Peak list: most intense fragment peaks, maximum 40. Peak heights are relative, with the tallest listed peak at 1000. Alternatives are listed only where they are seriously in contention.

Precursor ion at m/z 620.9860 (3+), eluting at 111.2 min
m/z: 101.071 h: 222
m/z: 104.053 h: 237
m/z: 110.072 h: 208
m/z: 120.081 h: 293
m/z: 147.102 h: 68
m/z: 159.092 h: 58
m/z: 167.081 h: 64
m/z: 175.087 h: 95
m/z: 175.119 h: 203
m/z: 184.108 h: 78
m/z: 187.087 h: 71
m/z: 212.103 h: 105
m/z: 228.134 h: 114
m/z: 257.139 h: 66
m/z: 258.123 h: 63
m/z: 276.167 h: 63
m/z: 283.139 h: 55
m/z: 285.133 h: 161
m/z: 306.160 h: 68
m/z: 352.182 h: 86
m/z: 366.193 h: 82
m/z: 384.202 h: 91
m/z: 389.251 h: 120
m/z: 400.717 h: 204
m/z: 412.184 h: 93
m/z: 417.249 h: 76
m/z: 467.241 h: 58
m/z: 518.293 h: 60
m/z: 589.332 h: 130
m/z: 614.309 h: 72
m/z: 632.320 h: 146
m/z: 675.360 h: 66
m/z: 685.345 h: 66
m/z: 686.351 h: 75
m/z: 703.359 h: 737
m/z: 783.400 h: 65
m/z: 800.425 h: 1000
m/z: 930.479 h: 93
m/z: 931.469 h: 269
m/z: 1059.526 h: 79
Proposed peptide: HFVTFAVQMPNAEITR
ID confidence: 99%
Could also be: n/a
Molecular formula: C84H129N23O23S
Precursor error: +0.5 ppm
Share of listed intensity explained: 91%
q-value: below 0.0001
Residues the ladder does not order: H1-F2, T4-F5, P10-N11
Peak annotations: 175.119 y1 +R, 276.167 y2 +T, 389.251 y3 +I, 518.293 y4 +E, 589.332 y5 +A, 800.425 y7 +PN, 400.717 y7(2+), 931.469 y8 +M, 1059.526 y9 +Q, 285.133 b2 +HF, 384.202 b3 +V, 632.320 b5 +TF, 703.359 b6 +A, 352.182 b6(2+), 930.479 b8 +VQ, 686.351 y6-17, 783.400 y7-17, 366.193 b3-18, 467.241 b4-18, 614.309 b5-18, 685.345 b6-18, 257.139 a2, 675.360 a6, 184.108 int(PN-28), 212.103 int(PN), 228.134 int(VQ), 283.139 int(PNA), 412.184 int(PNAE), 101.071 Imm-Q, 104.053 Imm-M, 110.072 Imm-H, 120.081 Imm-F

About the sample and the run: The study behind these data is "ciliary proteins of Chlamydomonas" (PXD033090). Sample: Chlamydomonas reinhardtii. Experimental condition: strain: 21gr (CC-1690, mt+); genotype: wild type; material: cilia. Protease used: trypsin. Fragment spectra were generated by HCD and measured on Q Exactive HF.